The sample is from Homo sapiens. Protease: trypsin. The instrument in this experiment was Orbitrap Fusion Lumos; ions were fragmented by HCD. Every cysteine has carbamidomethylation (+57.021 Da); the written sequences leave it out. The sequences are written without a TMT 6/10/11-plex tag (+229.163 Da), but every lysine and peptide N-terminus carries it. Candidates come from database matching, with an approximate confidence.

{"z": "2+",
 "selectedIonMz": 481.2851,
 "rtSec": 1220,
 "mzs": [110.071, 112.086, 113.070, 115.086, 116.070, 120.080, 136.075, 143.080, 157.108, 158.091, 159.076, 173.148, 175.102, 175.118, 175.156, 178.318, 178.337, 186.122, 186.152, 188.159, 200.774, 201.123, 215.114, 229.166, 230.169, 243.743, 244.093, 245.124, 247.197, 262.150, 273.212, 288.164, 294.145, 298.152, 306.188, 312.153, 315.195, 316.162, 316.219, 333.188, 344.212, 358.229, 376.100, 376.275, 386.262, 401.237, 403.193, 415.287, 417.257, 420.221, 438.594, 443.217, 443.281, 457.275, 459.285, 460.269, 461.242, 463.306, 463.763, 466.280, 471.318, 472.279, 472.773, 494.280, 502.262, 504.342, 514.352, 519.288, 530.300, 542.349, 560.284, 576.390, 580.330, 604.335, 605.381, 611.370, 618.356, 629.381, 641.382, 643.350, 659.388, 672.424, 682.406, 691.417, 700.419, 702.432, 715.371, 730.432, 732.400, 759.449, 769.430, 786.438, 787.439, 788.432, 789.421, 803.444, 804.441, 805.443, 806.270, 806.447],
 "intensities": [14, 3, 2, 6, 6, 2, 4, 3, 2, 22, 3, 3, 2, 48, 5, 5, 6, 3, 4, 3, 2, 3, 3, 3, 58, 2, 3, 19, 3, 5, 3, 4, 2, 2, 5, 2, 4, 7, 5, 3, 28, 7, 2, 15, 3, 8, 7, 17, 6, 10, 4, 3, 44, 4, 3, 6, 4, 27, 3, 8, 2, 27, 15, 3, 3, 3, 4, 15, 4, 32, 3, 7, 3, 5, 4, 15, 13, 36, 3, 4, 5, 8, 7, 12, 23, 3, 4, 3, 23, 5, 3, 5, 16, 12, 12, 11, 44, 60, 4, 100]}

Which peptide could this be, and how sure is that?
NVVSASR (99%)

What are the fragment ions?
y1 175.118
y2 262.150
y3 333.188
y4 420.221
y5 519.288
y6 618.356
b1 344.212
b2 443.281
b3 542.349
b4 629.381
b5 700.419
y1-H2O 157.108
y1-NH3 158.091
y2-NH3 245.124
y3-NH3 316.162
y4-NH3 403.193
y5-NH3 502.262
b4-H2O 611.370
b5-H2O 682.406
a1 316.219
a2 415.287
a3 514.352
a5 672.424
precursor-H2O^2+ 472.279
precursor-NH3^2+ 472.773
int(SA) 159.076
immonium R-NH3 112.086
intact tag 230.169